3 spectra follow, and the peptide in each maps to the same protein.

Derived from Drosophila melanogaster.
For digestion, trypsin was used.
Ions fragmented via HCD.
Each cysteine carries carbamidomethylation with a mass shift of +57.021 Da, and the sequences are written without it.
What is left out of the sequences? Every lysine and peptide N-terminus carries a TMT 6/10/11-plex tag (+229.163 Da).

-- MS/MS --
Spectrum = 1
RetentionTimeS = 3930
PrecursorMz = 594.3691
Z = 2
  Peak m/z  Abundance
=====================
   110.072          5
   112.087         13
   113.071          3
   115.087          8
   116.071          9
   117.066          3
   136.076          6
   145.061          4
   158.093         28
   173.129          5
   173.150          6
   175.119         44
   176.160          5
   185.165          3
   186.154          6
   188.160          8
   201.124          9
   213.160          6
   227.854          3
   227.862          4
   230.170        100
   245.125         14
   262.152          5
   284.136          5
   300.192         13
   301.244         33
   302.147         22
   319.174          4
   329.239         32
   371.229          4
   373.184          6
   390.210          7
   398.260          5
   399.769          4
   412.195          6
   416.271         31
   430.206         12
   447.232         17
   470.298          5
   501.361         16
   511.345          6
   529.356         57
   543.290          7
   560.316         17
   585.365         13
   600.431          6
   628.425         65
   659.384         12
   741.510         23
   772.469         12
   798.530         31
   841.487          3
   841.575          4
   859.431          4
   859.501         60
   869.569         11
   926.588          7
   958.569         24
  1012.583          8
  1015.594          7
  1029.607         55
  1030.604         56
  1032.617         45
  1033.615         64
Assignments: 175.119 y1 +R, 262.152 y2 +S, 319.174 y3 +G, 390.210 y4 +A, 447.232 y5 +G, 560.316 y6 +L, 659.384 y7 +V, 772.469 y8 +L, 859.501 y9 +S, 329.239 b1 +V, 416.271 b2 +S, 529.356 b3 +L, 628.425 b4 +V, 741.510 b5 +L, 798.530 b6 +G, 869.569 b7 +A, 926.588 b8 +G, 158.093 y1-NH3, 245.125 y2-NH3, 302.147 y3-NH3, 373.184 y4-NH3, 430.206 y5-NH3, 543.290 y6-NH3, 841.487 y9-H2O, 398.260 b2-H2O, 511.345 b3-H2O, 301.244 a1, 501.361 a3, 600.431 a4, 841.575 a7, 585.365 precursor-H2O(2+), 117.066 int GS-CO, 145.061 int GS, 173.129 int SL-CO, 185.165 int LV-CO, 201.124 int SL, 213.160 int LV, 300.192 int SLV, 112.087 immonium R-NH3, 230.170 cleaved tag
Hits:
* VSLVLGAGSR (99%)

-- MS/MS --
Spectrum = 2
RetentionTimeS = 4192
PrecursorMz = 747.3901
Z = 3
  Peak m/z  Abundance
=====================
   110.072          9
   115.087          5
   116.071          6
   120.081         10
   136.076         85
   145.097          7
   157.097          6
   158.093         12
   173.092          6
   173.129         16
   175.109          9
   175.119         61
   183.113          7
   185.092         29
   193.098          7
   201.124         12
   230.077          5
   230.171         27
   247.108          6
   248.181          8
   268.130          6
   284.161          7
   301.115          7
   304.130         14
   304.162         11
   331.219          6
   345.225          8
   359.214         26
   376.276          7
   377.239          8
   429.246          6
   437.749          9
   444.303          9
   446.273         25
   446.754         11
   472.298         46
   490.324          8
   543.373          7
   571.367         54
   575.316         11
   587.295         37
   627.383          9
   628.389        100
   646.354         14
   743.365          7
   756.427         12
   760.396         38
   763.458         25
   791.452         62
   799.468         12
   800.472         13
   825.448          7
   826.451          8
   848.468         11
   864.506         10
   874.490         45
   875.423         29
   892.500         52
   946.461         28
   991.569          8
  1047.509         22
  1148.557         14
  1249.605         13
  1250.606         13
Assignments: 175.119 y1 +R, 345.225 y3 +GL, 446.273 y4 +T, 575.316 y5 +E, 646.354 y6 +A, 760.396 y7 +N, 875.423 y8 +D, 946.461 y9 +A, 1047.509 y10 +T, 1148.557 y11 +T, 1249.605 y12 +T, 359.214 b1 +E, 472.298 b2 +L, 571.367 b3 +V, 628.389 b4 +G, 791.452 b5 +Y, 892.500 b6 +T, 991.569 b7 +V, 158.093 y1-NH3, 429.246 y4-NH3, 743.365 y7-NH3, 874.490 b6-H2O, 331.219 a1, 444.303 a2, 543.373 a3, 763.458 a5, 864.506 a6, 145.097 int TA-CO, 157.097 int VG, 173.092 int TA, 173.129 int TV-CO, 183.113 int TV-H2O, 201.124 int TV, 230.077 int DN, 301.115 int ADN, 136.076 immonium Y, 230.171 cleaved tag, 1250.606 y12 M+1
Hits:
* ELVGYTVTTTADNAETGLR (99%)

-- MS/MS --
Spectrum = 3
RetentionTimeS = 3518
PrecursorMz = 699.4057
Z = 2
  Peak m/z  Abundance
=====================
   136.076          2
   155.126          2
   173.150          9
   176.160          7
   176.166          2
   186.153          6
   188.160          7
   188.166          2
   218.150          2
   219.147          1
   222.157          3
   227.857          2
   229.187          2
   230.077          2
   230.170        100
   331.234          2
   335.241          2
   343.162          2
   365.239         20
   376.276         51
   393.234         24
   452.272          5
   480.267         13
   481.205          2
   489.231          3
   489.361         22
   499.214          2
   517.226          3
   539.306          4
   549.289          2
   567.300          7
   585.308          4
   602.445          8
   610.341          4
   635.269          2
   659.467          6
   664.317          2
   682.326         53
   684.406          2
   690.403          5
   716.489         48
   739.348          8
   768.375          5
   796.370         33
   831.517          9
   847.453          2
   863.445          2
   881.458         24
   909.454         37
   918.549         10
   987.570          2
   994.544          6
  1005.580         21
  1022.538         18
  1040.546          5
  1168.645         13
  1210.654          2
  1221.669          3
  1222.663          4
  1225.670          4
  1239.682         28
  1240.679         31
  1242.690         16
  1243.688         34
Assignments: 376.276 y1 +K, 489.361 y2 +I, 602.445 y3 +L, 659.467 y4 +G, 716.489 y5 +G, 831.517 y6 +D, 918.549 y7 +S, 1005.580 y8 +S, 393.234 b1 +Y, 480.267 b2 +S, 567.300 b3 +S, 682.326 b4 +D, 739.348 b5 +G, 796.370 b6 +G, 909.454 b7 +L, 1022.538 b8 +I, 987.570 y8-H2O, 549.289 b3-H2O, 664.317 b4-H2O, 365.239 a1, 452.272 a2, 539.306 a3, 768.375 a6, 881.458 a7, 994.544 a8, 690.403 precursor-H2O(2+), 230.077 int DGG, 343.162 int DGGL, 136.076 immonium Y, 230.170 cleaved tag
Hits:
* YSSDGGLIK (99%)

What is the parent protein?
AT02348p (UQCR-C2, Q9VV75).

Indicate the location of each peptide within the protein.
VSLVLGAGSR (55-64), ELVGYTVTTTADNAETGLR (111-129), YSSDGGLIK (372-380).

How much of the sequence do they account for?
Residue count: 38 covered of 440 total (9%).